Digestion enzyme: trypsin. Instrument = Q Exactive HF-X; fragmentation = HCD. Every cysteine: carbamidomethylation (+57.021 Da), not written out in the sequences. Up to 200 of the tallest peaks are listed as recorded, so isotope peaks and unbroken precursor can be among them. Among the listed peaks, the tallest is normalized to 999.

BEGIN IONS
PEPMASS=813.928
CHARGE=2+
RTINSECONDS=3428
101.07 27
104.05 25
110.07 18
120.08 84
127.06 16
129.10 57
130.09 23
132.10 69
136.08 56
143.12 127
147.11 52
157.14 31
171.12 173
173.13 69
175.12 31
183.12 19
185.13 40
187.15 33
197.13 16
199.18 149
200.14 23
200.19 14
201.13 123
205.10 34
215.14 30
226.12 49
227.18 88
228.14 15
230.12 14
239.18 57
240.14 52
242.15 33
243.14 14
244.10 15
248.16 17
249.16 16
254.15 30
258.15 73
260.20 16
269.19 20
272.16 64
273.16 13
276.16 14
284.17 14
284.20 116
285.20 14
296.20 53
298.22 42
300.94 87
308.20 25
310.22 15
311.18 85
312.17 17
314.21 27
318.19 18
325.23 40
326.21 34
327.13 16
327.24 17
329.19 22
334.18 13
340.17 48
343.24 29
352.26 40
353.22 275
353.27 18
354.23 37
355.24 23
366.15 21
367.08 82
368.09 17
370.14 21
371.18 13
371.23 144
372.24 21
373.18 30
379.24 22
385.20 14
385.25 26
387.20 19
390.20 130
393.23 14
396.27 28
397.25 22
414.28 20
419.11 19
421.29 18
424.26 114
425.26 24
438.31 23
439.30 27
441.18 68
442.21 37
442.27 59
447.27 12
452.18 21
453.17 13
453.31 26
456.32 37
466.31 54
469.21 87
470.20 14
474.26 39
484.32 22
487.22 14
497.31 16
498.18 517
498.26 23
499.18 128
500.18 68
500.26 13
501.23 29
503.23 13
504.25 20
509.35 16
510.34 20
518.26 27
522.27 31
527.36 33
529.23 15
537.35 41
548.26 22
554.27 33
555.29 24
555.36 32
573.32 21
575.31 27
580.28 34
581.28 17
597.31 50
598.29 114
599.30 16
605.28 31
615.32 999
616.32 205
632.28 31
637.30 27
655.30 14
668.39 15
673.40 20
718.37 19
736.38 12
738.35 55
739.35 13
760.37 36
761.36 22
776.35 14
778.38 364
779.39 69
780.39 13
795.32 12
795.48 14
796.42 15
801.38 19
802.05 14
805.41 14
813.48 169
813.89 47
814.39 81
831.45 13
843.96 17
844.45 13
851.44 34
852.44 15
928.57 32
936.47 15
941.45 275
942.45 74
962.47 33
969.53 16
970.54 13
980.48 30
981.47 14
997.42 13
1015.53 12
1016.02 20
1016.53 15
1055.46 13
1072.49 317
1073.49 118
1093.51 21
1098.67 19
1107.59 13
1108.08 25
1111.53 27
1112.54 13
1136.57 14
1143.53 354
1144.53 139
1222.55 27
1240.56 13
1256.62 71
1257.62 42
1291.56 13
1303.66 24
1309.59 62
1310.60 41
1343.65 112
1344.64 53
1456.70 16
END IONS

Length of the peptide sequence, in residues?
The peptide has 14 residues.

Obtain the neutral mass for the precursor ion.
1625.841 Da, where the mass equals 2 times (m/z − 1.00728).

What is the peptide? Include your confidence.
GLLSLAMYYPQNEK (prob. 0.99)

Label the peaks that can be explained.
147.11: y1; 276.16: y2; 390.20: y3; 518.26: y4; 615.32: y5; 778.38: y6; 941.45: y7; 1072.49: y8; 1143.53: y9; 1256.62: y10; 1343.65: y11; 171.12: b2; 284.20: b3; 371.23: b4; 484.32: b5; 555.36: b6; 129.10: y1-18; 130.09: y1-17; 258.15: y2-18; 373.18: y3-17; 500.26: y4-18; 501.23: y4-17; 597.31: y5-18; 598.29: y5-17; 760.37: y6-18; 761.36: y6-17; 1055.46: y8-17; 353.22: b4-18; 466.31: b5-18; 537.35: b6-18; 668.39: b7-18; 831.45: b8-18; 143.12: a2; 343.24: a4; 456.32: a5; 527.36: a6; 805.41: precursor-17^2+; 157.14: int(LA-28); 173.13: int(LS-28); 183.12: int(LS-18); 185.13: int(LA); 199.18: int(LL-28); 201.13: int(LS); 226.12: int(PQ); 227.18: int(LL); 244.10: int(NE); 254.15: int(SLA-18); 272.16: int(SLA); 296.20: int(LLS-18); 314.21: int(LLS); 340.17: int(PQN); 366.15: int(AMY); 385.25: int(LSLA); 469.21: int(PQNE); 503.23: int(YPQN); 101.07: imm. Q; 104.05: imm. M; 136.08: imm. Y; 200.19: int(LL-28) 13C; 285.20: b3 13C; 354.23: b4-18 13C; 372.24: b4 13C; 599.30: y5-17 13C; 616.32: y5 13C; 779.39: y6 13C; 780.39: y6 13C2; 942.45: y7 13C; 1073.49: y8 13C; 1144.53: y9 13C; 1257.62: y10 13C; 1344.64: y11 13C

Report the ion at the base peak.
m/z 615.32 is assigned as y5, that is, the last 5 residues (PQNEK), charge 1+.

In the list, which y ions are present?
y1, y2, y3, y4, y5, y6, y7, y8, y9, y10 and y11.

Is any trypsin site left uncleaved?
There are none.

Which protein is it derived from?
Peptide ABC transporter substrate-binding protein (RAK27_15785, A0AAW9K989, Carnobacterium maltaromaticum), residues 193 to 206.